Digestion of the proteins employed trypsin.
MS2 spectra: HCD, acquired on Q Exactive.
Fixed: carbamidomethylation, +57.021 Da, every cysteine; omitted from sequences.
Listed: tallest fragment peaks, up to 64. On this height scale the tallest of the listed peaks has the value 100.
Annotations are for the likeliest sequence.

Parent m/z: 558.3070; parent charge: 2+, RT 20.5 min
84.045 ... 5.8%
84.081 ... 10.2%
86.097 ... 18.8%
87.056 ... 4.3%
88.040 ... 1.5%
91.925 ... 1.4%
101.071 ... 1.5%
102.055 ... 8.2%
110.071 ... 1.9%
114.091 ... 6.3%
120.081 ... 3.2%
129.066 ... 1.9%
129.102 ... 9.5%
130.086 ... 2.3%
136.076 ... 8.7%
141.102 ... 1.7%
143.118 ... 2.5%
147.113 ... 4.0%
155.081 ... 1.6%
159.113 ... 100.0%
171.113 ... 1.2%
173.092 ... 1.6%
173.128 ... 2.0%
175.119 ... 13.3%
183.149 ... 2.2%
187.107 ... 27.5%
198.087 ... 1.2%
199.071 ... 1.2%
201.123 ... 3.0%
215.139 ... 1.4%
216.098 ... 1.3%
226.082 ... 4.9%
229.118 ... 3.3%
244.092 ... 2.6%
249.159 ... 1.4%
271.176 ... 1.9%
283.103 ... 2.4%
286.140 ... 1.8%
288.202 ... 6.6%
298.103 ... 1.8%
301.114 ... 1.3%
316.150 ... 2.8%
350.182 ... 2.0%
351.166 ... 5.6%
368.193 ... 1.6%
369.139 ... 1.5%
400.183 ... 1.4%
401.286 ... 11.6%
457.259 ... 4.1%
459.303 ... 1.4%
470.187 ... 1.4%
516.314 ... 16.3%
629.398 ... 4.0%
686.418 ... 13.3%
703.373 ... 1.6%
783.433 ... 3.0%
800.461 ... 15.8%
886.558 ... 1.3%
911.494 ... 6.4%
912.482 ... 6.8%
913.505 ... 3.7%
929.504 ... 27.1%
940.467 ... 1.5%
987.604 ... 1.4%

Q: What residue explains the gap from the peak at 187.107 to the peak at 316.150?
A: Here the gap is 129.043, a match for glutamate (E) with its residue mass of 129.043.

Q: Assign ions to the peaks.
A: 84.045 [imm(E-H2O)], 86.097 [imm(L/I)], 87.056 [imm(N)], 88.040 [imm(D)], 102.055 [imm(E)], 143.118 [internal GI-CO], 159.113 [a2], 171.113 [internal GI], 175.119 [y1], 187.107 [b2], 201.123 [internal VE-CO], 216.098 [internal EN-CO], 226.082 [internal EN-H2O], 229.118 [internal VE], 244.092 [internal EN], 271.176 [y2-NH3], 283.103 [internal ENG-H2O], 286.140 [internal GID], 288.202 [y2], 301.114 [internal ENG], 316.150 [b3], 400.183 [internal VENG], 401.286 [y3], 470.187 [b5-NH3], 516.314 [y4], 629.398 [y5], 686.418 [y6], 783.433 [y7-NH3], 800.461 [y7], 911.494 [y8-H2O], 912.482 [y8-NH3], 929.504 [y8]

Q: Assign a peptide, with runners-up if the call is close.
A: SVENGIDIIR - 99%

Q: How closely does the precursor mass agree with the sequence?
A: By calculation the m/z is 558.3064, which means an error of +1.1 ppm.

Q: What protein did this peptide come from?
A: Pyruvate carboxylase (TEPIRE1_1425, F4LUC9, Tepidanaerobacter acetatoxydans), residues 110 to 119.

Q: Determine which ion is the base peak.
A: What appears at m/z 159.113 is a2, namely the first 2 residues (SV), charge 1+, minus CO.